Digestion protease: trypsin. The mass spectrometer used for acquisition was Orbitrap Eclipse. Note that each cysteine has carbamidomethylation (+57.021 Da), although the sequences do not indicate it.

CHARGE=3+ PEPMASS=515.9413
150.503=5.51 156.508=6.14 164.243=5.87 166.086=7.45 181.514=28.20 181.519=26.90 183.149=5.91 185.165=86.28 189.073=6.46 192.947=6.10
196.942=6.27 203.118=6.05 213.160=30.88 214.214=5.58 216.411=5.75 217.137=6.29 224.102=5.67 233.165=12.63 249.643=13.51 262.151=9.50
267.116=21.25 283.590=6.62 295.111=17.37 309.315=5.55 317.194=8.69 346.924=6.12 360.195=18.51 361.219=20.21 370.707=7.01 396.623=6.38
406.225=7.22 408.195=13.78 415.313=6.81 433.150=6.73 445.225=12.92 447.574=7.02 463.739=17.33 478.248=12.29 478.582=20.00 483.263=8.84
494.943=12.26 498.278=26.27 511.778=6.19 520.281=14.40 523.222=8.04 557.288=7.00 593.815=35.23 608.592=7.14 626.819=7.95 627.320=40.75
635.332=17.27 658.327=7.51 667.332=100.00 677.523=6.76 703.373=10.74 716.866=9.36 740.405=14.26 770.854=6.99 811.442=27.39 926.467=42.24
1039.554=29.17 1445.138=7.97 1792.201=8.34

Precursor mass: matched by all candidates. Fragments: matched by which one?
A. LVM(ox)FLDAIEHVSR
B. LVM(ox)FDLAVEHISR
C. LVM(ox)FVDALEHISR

The answer is A.

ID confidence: 99%
Marked peaks:
262.151 y2+
361.219 y3+
498.278 y4+
249.643 y4++
627.320 y5+
740.405 y6+
370.707 y6++
811.442 y7+
406.225 y7++
926.467 y8+
463.739 y8++
1039.554 y9+
520.281 y9++
593.815 y10++
667.332 y11++
445.225 y11+++
716.866 y12++
478.248 y12+++
213.160 b2+
360.195 b3+
635.332 y11-CH4SO++
658.327 y11-H2O++
185.165 a2+
267.116 internal M(ox)F-CO
295.111 internal M(ox)F
408.195 internal M(ox)FL
523.222 internal M(ox)FLD
478.582 y12+++ isotope